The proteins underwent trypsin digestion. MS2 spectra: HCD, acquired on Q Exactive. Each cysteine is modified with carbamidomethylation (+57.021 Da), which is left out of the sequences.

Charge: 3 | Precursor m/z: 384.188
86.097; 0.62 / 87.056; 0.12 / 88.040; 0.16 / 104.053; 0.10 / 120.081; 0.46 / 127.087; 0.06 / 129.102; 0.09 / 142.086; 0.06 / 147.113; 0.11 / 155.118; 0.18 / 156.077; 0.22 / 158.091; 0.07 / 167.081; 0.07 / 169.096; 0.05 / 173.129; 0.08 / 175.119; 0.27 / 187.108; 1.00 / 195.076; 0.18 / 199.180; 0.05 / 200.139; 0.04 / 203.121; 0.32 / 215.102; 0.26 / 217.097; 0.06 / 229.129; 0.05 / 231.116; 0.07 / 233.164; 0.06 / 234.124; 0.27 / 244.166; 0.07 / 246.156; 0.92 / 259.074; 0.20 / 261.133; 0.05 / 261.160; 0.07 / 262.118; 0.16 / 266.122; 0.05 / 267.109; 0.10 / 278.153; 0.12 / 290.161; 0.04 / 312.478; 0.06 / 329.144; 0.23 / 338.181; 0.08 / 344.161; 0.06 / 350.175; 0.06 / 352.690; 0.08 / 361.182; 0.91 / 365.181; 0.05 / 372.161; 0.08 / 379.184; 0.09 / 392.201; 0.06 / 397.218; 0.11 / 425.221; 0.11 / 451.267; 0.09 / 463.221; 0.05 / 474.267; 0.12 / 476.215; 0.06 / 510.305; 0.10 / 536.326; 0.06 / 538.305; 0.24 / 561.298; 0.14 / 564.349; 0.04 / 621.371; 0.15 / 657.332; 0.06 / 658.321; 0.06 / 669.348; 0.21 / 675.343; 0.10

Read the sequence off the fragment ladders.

Precursor (3+) at m/z 384.188: neutral mass 1149.542 Da.

The y ions, taken from the C-terminus, build up from water plus a proton (19.018):
y1 175.119: +156.101 = R
y2 246.156: +71.037 = A
y3 361.182: +115.026 = D
y4 474.267: +113.085 = L/I
y5 561.298: +87.031 = S
y6 675.343: +114.045 = N
End of the y ladder to MH+: 475.21 = a stretch that the mass alone does not identify

For the b series, read from the N-terminus and start from a proton (1.007):
b2 215.102: +214.095 = possibly D + V (order not shown)
b3 329.144: +114.042 = N
b4 476.215: +147.071 = F

That gives [214.095 Da]NFNSLDAR; these steps do not settle the rest. L stands for leucine or isoleucine, which have the same mass.

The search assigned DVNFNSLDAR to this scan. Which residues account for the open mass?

214.095 Da is DV, whose residues add up to 214.095.
Whole peptide: calculated 1149.541 Da, measured 1149.542.

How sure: near certain
Assignments: a2 (187.108) | y2 (246.156) | y3 (361.182) | imm L/I (86.097) | imm F (120.081) | y1 (175.119) | NF-CO internal (234.124) | b2 (215.102) | b3 (329.144) | NF internal (262.118) | a1 (88.040) | y5 (561.298) | imm N (87.056) | y4 (474.267) | y6 (675.343) | y1-NH3 (158.091) | y6-NH3 (658.321) | b4 (476.215) | y6-H2O (657.332) | y2-NH3 (229.129)